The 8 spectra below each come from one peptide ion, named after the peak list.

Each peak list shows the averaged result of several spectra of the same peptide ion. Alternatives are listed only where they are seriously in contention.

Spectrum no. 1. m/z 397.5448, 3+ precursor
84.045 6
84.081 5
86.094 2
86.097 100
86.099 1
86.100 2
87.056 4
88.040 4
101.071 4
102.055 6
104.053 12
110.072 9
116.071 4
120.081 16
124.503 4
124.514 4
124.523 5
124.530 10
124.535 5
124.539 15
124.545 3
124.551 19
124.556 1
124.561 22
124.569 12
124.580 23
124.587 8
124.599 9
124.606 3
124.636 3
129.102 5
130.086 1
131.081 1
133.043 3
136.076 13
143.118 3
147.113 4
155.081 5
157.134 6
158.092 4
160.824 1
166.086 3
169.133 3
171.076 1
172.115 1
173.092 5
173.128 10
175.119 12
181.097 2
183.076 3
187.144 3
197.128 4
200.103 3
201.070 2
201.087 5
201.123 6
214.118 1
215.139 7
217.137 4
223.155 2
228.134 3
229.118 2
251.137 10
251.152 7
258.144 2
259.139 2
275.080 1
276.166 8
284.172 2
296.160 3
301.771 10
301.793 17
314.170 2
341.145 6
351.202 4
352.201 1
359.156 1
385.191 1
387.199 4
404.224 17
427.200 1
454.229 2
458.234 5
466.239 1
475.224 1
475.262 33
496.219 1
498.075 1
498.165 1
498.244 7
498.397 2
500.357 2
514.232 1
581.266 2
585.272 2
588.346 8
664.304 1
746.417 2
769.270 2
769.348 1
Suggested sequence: EALMSALAQTR, 99%
Modifications: none; Calculated mass: 1189.6125 Da; Backbone bonds with an ion: 8 of 10
Fragment assignments:
immonium L/I	86.10
y4	475.26
y3	404.22
immonium M	104.05
y1	175.12
y2	276.17
y5	588.35
immonium E-H2O	84.05
a1	102.06
b2	201.09
y4-NH3	458.23
a2	173.09
immonium Q	101.07
y3-NH3	387.20
y1-NH3	158.09
b3-H2O	296.16
b2-H2O	183.08
y7	746.42
b3	314.17
b6-H2O	585.27
y2-NH3	259.14
b4-H2O	427.20
b5-H2O	514.23

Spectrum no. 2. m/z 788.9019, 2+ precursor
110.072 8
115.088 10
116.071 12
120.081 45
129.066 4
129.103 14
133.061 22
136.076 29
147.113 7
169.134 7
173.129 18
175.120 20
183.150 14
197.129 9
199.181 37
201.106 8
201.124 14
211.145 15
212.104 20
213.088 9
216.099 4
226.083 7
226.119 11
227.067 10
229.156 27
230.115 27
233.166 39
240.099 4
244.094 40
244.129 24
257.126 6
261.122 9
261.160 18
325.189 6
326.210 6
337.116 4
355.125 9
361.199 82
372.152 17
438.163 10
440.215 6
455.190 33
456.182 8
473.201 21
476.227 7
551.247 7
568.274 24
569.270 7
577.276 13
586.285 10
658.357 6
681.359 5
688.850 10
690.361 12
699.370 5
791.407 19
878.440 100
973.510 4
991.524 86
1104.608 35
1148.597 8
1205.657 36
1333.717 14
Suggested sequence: DQQTLISTLTDWR, 99%
Modifications: none; Calculated mass: 1575.7893 Da; Backbone bonds with an ion: 11 of 12
Fragment assignments:
y7	878.44
y8	991.52
y2	361.20
b2	244.09
y10	1205.66
y9	1104.61
b4-H2O	455.19
int(QT)	230.12
b5-H2O	568.27
b4	473.20
int(QT-H2O)	212.10
y1	175.12
y6	791.41
int(IS-CO)	173.13
b3	372.15
int(IS)	201.12
y11	1333.72
y4	577.28
y5	690.36
b2-NH3	227.07
b5	586.29
b3-NH3	355.13
b5-H2O M+1	569.27
y3	476.23
b2-H2O	226.08
int(QQ)	257.13
y11-H2O++	658.36
b6-H2O	681.36
b6	699.37
a2	216.10
y8-H2O	973.51

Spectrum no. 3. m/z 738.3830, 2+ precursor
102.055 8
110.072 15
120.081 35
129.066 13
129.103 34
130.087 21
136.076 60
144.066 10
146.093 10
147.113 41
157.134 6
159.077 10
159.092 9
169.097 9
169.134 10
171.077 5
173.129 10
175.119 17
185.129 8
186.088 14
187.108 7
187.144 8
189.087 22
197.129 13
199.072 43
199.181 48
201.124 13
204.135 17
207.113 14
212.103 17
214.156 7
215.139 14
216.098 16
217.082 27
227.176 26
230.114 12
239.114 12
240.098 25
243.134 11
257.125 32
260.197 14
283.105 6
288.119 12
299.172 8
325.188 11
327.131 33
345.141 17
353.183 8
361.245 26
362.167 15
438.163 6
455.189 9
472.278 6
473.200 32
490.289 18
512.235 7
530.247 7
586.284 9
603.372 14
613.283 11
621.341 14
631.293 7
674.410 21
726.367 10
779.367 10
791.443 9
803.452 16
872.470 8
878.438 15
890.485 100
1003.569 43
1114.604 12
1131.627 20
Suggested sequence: DTQQISEALETIK, 99%
Modifications: none; Calculated mass: 1474.7515 Da; Backbone bonds with an ion: 11 of 12
Fragment assignments:
y8	890.49
y9	1003.57
b2-H2O	199.07
y1	147.11
y1-H2O	129.10
b3-H2O	327.13
int(QQ)	257.13
b4	473.20
b2	217.08
y3	361.25
a2	189.09
y6	674.41
y1-NH3	130.09
y10	1131.63
y4	490.29
int(TQ-H2O)	212.10
b3	345.14
y7	803.45
y2	260.20
y11-H2O++	621.34
int(TI)	215.14
y5	603.37
int(IS)	201.12
int(TI-H2O)	197.13
int(TQ)	230.11
int(SEA)	288.12
y10-NH3	1114.60
int(LE)	243.13
int(IS-CO)	173.13
b5	586.28
b4-H2O	455.19
immonium E	102.06
int(TI-CO)	187.14
y8-H2O	872.47
int(AL)	185.13
y4-H2O	472.28
int(AL-CO)	157.13

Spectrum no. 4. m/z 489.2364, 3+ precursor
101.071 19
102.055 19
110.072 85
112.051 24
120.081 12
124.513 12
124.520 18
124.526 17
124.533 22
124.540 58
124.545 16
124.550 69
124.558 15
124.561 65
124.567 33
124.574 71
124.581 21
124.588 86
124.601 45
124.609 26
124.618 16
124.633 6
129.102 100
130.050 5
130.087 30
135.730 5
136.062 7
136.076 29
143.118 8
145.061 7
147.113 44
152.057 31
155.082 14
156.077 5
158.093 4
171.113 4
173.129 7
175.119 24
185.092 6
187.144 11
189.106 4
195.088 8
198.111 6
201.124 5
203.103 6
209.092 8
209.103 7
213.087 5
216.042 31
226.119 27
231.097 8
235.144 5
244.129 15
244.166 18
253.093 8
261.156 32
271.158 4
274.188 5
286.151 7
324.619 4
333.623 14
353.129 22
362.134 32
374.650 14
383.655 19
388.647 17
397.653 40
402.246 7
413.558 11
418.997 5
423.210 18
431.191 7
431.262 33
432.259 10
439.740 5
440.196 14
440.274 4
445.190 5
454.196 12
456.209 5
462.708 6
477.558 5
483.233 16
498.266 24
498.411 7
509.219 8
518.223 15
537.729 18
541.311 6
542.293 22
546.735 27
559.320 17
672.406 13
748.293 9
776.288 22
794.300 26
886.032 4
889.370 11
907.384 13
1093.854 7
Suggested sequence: ERHY[+79.9663]GALQGLNK, 99%
Modifications: phosphorylation on Y4; Calculated mass: 1464.6875 Da; Backbone bonds with an ion: 10 of 11
Fragment assignments:
y1-H2O	129.10
immonium H	110.07
y1	147.11
b6++	397.65
y4	431.26
b5++	362.13
y2	261.16
immonium Y(ph)	216.04
y1-NH3	130.09
immonium Y	136.08
b9++	546.74
b6	794.30
y5-NH3	542.29
b5-H2O++	353.13
b6-H2O	776.29
a1	102.06
immonium Q	101.07
b3	423.21
b9-H2O++	537.73
b6-H2O++	388.65
y5	559.32
p-H2O+++	483.23
y2-NH3	244.13
b8++	518.22
b4++	333.62
y6	672.41
b7	907.38
b7++	454.20
b7-H2O	889.37
y4 M+1	432.26
b8-H2O++	509.22
b2	286.15
b3-H2O++	203.10
b7-H2O++	445.19
b4-H2O++	324.62

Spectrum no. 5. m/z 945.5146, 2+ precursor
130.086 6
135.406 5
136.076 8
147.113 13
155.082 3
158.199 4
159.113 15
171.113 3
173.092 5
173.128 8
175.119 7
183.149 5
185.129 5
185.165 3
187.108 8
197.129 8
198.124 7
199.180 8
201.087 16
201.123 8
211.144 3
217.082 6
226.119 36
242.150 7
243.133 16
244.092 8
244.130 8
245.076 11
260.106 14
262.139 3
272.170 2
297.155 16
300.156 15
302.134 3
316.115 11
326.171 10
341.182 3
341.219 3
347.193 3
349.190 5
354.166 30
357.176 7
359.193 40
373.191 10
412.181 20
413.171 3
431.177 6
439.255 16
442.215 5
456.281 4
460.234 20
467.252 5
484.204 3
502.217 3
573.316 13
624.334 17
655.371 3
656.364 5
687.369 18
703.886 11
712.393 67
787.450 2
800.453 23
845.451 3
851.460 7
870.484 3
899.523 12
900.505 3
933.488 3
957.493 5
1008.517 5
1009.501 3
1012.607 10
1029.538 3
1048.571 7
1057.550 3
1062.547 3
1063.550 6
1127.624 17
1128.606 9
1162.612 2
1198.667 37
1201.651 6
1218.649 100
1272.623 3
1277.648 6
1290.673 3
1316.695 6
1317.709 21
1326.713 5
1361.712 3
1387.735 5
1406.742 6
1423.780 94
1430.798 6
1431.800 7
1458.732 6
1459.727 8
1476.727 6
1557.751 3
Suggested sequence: E[-18.0106]ELIPQADLVINLTPDK, 99%
Modifications: cyclisation to pyroglutamate on E1; Calculated mass: 1889.0146 Da; Backbone bonds with an ion: 14 of 16
Fragment assignments:
y13	1423.78
y13++	712.39
y3	359.19
y11	1198.67
int(PQ)	226.12
b3	354.17
y7	800.45
b12	1317.71
int(PQAD)	412.18
y4	460.23
y6	687.37
y10	1127.62
int(PQADLV)	624.33
a4	439.26
int(PQA)	297.16
int(EL)	243.13
int(ADL)	300.16
y1	147.11
y5	573.32
y8	899.52
y13-NH3++	703.89
a3	326.17
y9	1012.61
y2-H2O	244.13
b13 M+1	1431.80
int(PQ-CO)	198.12
b13	1430.80
y13-NH3	1406.74
y1-NH3	130.09
int(IP-CO)	183.15
b4	467.25
y12	1326.71
int(INL)	341.22
y2	262.14
int(IP)	211.14
y3-H2O	341.18

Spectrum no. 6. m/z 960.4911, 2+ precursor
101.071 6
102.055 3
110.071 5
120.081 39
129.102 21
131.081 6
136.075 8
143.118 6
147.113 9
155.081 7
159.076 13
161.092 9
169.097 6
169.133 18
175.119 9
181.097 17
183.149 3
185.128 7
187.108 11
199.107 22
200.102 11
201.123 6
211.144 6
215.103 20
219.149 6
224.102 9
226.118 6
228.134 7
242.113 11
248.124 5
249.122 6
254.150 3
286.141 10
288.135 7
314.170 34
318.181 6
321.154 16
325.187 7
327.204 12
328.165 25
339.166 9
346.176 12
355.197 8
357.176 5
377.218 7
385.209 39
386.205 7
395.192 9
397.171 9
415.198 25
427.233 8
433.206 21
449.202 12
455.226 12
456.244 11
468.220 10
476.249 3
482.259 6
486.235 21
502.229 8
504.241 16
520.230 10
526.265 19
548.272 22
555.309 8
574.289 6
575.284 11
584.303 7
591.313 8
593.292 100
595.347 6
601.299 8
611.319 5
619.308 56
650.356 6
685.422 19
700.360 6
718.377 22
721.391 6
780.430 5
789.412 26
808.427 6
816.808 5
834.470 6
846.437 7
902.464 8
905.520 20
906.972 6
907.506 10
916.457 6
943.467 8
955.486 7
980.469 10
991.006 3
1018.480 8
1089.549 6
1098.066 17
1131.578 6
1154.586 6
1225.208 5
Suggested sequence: DVVAYAVQN[+0.9840]GIPVPTFSAA, 99%
Modifications: deamidation on N9; Calculated mass: 1918.9676 Da; Backbone bonds with an ion: 13 of 18
Fragment assignments:
y6	593.29
b6	619.31
immonium F	120.08
b4	385.21
b3	314.17
y8	789.41
int(PTF-H2O)	328.17
b7	718.38
b5	548.27
int(PTFS)	433.21
b2	215.10
int(PTFSA)	504.24
int(PTF)	346.18
y6-H2O	575.28
a2	187.11
int(N[+0.9840]GI)	286.14
y2	161.09
y4	395.19
b10	1018.48
b6-H2O	601.30
immonium Y	136.08
a6	591.31
b4 M+1	386.21
b8	846.44
immonium Q	101.07
b11	1131.58
b7-H2O	700.36
y3	248.12

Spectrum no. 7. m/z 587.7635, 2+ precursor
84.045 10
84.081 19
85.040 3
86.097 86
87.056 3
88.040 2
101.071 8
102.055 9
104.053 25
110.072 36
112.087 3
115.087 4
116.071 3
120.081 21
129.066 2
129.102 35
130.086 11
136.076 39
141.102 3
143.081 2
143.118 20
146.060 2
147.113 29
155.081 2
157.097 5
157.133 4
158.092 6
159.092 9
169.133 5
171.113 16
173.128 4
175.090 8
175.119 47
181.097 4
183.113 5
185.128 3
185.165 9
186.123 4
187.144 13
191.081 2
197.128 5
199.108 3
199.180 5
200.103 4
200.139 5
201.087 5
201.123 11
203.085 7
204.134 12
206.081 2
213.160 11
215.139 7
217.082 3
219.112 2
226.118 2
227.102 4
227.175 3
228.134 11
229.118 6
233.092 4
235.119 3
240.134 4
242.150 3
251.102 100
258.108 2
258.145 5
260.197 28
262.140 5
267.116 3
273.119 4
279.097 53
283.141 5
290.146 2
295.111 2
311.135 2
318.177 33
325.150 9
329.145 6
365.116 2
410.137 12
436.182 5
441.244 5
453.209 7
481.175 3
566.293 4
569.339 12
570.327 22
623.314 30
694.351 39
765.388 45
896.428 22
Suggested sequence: DYMAAGLYDR, 99%
Modifications: none; Calculated mass: 1173.5125 Da; Backbone bonds with an ion: 8 of 9
Fragment assignments:
a2	251.10
immonium L/I	86.10
b2	279.10
y1	175.12
y7	765.39
immonium Y	136.08
y6	694.35
y5	623.31
immonium M	104.05
y8	896.43
int(GL-CO)	143.12
int(GL)	171.11
b3	410.14
int(MA-CO)	175.09
int(AG-CO)	101.07
y3	453.21
int(MA)	203.09
y1-NH3	158.09
y3-NH3	436.18
int(AAG)	200.10
int(AA-CO)	115.09
y2-NH3	273.12
y4	566.29
int(AGL)	242.15
immonium R-NH3	112.09
b4	481.18
int(YM-CO)	267.12
int(AA)	143.08
y2	290.15
int(AG)	129.07
a1	88.04
int(YM)	295.11

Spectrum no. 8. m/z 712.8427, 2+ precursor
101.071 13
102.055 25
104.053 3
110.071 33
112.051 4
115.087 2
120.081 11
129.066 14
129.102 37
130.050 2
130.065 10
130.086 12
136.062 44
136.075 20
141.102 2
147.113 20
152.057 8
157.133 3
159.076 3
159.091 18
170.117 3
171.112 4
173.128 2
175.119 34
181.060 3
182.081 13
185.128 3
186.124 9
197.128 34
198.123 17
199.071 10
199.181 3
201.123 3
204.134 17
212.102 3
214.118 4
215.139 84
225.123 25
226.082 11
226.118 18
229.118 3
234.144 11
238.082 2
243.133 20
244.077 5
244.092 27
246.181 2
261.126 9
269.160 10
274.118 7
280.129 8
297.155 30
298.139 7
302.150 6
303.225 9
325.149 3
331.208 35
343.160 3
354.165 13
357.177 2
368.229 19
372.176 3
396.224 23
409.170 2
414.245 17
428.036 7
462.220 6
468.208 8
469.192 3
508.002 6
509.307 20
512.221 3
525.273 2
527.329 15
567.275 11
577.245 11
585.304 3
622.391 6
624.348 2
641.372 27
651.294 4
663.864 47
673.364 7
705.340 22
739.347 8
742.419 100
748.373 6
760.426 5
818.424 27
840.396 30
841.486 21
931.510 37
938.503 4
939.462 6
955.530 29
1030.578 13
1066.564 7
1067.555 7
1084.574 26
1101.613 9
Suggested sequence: EIENVTNIT[+79.9663]GVR, 99%
Modifications: phosphorylation on T9; Calculated mass: 1423.6708 Da; Backbone bonds with an ion: 8 of 11
Fragment assignments:
y7-H3PO4	742.42
a2	215.14
y3	331.21
y1	175.12
y7	840.40
y9-H3PO4	955.53
y6-H3PO4	641.37
int(EN)	244.09
y10-H3PO4	1084.57
a1	102.06
b2-H2O	225.12
y8-H3PO4	841.49
b2	243.13
y4-H3PO4	414.25
y5-H3PO4	527.33
b3-H2O	354.17
int(EN-H2O)	226.08
b5-H2O	567.28
int(NV-CO)	186.12
b4-H2O	468.21
y6	739.35
y8	939.46
int(NV)	214.12
int(ENV)	343.16
int(ENV-H2O)	325.15
b3	372.18
b4-NH3	469.19
int(VT)	201.12
y4	512.22
int(IEN)	357.18
int(VT-CO)	173.13

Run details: The sample was taken from Escherichia coli. Peptide fragmentation: HCD.